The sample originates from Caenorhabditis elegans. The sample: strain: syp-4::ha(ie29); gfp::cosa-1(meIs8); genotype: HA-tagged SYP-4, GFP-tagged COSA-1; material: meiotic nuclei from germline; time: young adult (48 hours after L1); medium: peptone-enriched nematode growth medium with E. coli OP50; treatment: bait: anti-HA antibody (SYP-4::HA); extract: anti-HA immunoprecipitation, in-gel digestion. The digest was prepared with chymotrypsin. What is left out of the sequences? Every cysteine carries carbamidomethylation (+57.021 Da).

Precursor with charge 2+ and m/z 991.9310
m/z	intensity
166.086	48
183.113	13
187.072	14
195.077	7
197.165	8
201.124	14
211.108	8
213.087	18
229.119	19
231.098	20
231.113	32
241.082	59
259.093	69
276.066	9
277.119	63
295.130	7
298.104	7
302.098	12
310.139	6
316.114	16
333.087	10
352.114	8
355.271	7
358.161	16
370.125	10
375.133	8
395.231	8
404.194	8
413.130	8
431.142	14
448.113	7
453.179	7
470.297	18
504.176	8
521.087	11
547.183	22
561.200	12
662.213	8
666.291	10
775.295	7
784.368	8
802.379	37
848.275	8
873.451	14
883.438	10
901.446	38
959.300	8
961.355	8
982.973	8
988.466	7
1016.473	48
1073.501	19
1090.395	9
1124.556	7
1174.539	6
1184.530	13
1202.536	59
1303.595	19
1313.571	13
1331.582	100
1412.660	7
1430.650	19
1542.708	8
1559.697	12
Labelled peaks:
ion	m/z
b12	1331.582
internal-EE	259.093
y2-H2O	277.119
b11	1202.536
internal-EE-H2O	241.082
b9	1016.473
y1	166.086
b8	901.446
b7	802.379
internal-EE-CO	231.098
a12	1303.595
b10	1073.501
internal-LD	229.119
b13	1430.650
b4	470.297
internal-GEE	316.114
internal-EEV	358.161
internal-LD-CO	201.124
internal-GE	187.072
internal-DGEE	431.142
a8	873.451
b12-H2O	1313.571
b11-H2O	1184.530
internal-DGE	302.098
b14	1559.697
internal-DGC	333.087
b8-H2O	883.438
b12²⁺	666.291
internal-CD	276.066
internal-CDV	375.133
b7-H2O	784.368
y2	295.130
internal-GEE-H2O	298.104
internal-DGCD	448.113
b3	355.271
a11	1174.539
Best hit: KILDGCDVDGEEVEEEF [very strong]
Mods: only the fixed ones | Molecular formula: C83H127N19O35S | Calculated monoisotopic mass: 1981.8463 Da | Precursor error: +0.6 ppm | Matched intensity: 75% | Cleavages seen: 12 of 16 | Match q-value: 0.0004